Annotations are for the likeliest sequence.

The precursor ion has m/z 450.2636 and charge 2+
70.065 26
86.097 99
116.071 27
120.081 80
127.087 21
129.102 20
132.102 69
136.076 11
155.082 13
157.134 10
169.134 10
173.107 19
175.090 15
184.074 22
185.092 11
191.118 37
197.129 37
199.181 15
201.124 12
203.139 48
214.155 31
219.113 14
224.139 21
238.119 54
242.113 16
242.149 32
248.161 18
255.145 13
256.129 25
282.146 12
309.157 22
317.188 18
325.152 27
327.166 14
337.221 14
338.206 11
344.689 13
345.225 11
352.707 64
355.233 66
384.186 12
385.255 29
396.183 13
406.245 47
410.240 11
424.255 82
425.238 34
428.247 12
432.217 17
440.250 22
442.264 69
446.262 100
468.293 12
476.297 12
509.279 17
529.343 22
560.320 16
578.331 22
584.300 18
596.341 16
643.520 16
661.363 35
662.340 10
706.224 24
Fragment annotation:
* 132.102 = y1
* 203.139 = y2
* 242.149 = b2
* 355.233 = b3
* 442.264 = b4
* 596.341 = b6
* 440.250 = y5-18
* 224.139 = b2-18
* 337.221 = b3-18
* 338.206 = b3-17
* 424.255 = b4-18
* 425.238 = b4-17
* 578.331 = b6-18
* 214.155 = a2
* 238.119 = int. PGT-18
* 242.113 = int. SPG
* 256.129 = int. PGT
* 327.166 = int. PGTA
* 70.065 = imm P
* 86.097 = imm L/I
Top hit: QLLSPGTAL (99%)
Modifications: none
Calculated monoisotopic mass: 898.5124 Da
Precursor error: +0.3 ppm
Cleavages seen: 6 of 8
From protein: Plectin (Plec, Q9QXS1)
Residues: 2863-2871
Neutral mass: 898.513 Da
Order not shown by the fragments: Q1-L2, P5-G6

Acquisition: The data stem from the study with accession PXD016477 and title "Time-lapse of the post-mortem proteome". organism=Mus musculus. Sample details: strain: CBB6F1; material: mandible (dentary); genotype: wild type; treatment: post-mortem at 21 °C; time: 24 h post-mortem. Proteolytic enzyme: trypsin. Which instrument? Q Exactive.